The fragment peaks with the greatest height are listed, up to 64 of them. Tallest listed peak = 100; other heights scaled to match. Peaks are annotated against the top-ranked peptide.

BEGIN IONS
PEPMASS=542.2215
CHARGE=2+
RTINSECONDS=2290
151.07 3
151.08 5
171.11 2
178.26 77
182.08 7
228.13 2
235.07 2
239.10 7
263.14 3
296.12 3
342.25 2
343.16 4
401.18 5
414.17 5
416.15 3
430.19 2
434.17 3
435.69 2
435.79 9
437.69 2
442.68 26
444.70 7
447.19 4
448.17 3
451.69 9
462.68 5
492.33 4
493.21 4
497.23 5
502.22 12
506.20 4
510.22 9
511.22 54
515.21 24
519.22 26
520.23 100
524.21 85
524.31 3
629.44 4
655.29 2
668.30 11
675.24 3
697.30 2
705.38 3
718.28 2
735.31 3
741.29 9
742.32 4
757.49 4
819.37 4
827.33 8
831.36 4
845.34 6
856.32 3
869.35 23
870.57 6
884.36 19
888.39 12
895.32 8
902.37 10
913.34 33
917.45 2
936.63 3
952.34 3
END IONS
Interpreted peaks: 182.08 (y1), 239.10 (y2), 511.22 (b4), 742.32 (b6), 845.34 (b7), 902.37 (b8), 451.69 (b8(2+)), 493.21 (b4-18), 827.33 (b7-18), 414.17 (b7-18(2+)), 884.36 (b8-18), 442.68 (b8-18(2+))
Potential peptides:
1. [-17.0265]-QENRKCCGY, probable, 95%
Chemical formula: C43H66N14O15S2
Calculated monoisotopic mass: 1082.4273 Da
Source protein: ERI1 exoribonuclease 2 (ERI2, A8K979)
Residues: 628-636
Protein's organism: Homo sapiens
Measured neutral mass: 1082.428 Da
Order not fixed by the main ion series: Q1-R4, K5-C6

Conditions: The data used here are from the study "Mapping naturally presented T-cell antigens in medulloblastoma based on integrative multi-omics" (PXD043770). The sample material stems from Homo sapiens. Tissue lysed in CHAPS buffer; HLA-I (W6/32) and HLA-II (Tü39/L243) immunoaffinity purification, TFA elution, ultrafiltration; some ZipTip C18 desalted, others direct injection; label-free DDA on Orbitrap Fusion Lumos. Was there a digestion step? No, the peptides were measured without protease treatment. Fragment spectra were generated by CID and measured on Orbitrap Fusion Lumos.